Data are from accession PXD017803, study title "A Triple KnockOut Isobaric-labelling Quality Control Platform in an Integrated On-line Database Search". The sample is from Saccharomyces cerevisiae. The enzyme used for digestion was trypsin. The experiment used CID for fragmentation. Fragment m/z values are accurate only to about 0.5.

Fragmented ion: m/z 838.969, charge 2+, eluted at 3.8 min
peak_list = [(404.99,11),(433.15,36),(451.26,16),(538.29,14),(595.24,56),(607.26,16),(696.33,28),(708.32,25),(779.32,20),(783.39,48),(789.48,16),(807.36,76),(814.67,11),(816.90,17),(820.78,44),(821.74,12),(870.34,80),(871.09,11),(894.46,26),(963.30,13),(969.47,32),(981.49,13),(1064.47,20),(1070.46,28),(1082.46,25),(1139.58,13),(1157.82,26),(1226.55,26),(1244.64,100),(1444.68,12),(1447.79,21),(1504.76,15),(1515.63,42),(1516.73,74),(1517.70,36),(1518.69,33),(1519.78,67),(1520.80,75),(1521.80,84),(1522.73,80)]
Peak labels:
- 1244.64: y10
- 870.34: y6
- 807.36: b5
- 595.24: y3
- 783.39: y5
- 433.15: b1
- 969.47: y7
- 696.33: y4
- 1070.46: y8
- 1226.55: b10
- 894.46: b6
- 1082.46: b8
- 708.32: b4
- 1064.47: b8-18
- 451.26: y1
- 789.48: b5-18
- 607.26: b3
- 538.29: y2
- 981.49: b7
- 1139.58: b9 or y9-18
Possible identities:
  [+304.2054]-QSSTVSSTGSK[+304.2054]: 99%
Elemental formula: C55[13C]14H121N19[15N]2O26
Theoretical neutral mass: 1675.9202 Da
Matched intensity: 50%
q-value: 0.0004
Observed mass: 1675.923 Da
Order not fixed by the main ion series: none